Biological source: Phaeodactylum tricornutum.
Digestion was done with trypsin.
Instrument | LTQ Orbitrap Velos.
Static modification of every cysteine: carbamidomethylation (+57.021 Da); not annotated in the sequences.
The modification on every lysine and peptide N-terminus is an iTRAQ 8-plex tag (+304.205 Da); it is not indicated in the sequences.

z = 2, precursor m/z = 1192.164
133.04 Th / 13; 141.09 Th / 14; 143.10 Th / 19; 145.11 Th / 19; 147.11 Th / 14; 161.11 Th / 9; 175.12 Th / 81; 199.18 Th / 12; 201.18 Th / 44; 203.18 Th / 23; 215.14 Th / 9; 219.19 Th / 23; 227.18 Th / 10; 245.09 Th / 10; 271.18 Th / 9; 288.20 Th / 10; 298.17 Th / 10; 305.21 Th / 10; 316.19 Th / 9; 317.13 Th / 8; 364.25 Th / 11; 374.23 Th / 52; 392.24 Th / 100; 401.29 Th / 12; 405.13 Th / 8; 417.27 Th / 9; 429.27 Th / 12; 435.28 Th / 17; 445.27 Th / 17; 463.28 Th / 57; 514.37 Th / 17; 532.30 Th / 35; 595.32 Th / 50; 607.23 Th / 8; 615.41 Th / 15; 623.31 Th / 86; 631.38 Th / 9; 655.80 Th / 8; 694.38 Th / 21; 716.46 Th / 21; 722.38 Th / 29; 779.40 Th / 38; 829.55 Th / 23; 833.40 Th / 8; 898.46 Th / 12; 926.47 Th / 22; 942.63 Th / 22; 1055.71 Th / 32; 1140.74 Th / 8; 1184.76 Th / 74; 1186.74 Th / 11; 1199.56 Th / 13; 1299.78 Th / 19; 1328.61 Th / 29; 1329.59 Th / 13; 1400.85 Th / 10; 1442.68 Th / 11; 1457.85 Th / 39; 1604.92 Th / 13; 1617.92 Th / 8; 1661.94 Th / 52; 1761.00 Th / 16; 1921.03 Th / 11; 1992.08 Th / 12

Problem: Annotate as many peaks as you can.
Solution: 175.12 y1+ +R, 288.20 y2+ +I, 401.29 y3+ +L, 514.37 y4+ +L, 615.41 y5+ +T, 716.46 y6+ +T, 829.55 y7+ +L, 942.63 y8+ +L, 1055.71 y9+ +L, 1184.76 y10+ +E, 1299.78 y11+ +D, 1400.85 y12+ +T, 1457.85 y13+ +G, 1604.92 y14+ +F, 1661.94 y15+ +G, 1761.00 y16+ +V, 1921.03 y17+ +C, 1992.08 y18+ +A, 392.24 b1+ +S, 463.28 b2+ +A, 623.31 b3+ +C, 722.38 b4+ +V, 779.40 b5+ +G, 926.47 b6+ +F, 1199.56 b9+ +GTD, 1328.61 b10+ +E, 271.18 y2-NH3+, 445.27 b2-H2O+, 364.25 a1+, 435.28 a2+, 595.32 a3+, 694.38 a4+, 199.18 int LL-CO, 215.14 int LT, 227.18 int LL, 298.17 int LTT-H2O, 316.19 int LTT, 317.13 int CVG, 429.27 int LLTT, 133.04 immonium C(cam), 305.21 cleaved tag

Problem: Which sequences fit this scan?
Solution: {"SACVGFGTDELLLTTLLIR": "99%"}